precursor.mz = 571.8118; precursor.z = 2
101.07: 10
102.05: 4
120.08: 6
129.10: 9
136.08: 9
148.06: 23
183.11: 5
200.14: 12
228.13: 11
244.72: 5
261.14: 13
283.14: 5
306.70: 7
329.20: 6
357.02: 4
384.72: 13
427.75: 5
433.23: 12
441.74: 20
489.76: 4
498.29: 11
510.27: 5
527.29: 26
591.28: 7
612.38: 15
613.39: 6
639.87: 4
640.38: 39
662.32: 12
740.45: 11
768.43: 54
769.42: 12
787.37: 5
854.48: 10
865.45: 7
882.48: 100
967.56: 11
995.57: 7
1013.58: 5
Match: IREQIQNIE
Confidence: 0.99
Mods: none; Backbone bonds with an ion: 5 of 8; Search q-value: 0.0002; Protein match: YicC family protein (CPZ25_006725, A0A4P9C8D9); Taxon: Eubacterium maltosivorans; Order not fixed by the main ion series: I1-Q4
Explained peaks: 148.06 is y1; 261.14 is y2; 527.29 is b4; 640.38 is b5; 768.43 is b6; 384.72 is b6^2+; 882.48 is b7; 441.74 is b7^2+; 498.29 is b8^2+; 865.45 is b7-17; 433.23 is b7-17^2+; 612.38 is a5; 854.48 is a7; 200.14 is int. NI-28; 228.13 is int. NI; 101.07 is immonium Q; 102.05 is immonium E

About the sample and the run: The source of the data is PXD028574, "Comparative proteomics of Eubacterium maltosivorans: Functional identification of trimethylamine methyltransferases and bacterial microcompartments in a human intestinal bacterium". Taxon: Eubacterium maltosivorans. Experimental condition: material: cells; medium: basal medium with 2.5 g/L peptone and 2.5 g/L yeast extract; time: late exponential phase. Digestion was done with trypsin. Mass spectrometer Orbitrap Exploris 480, fragmentation HCD.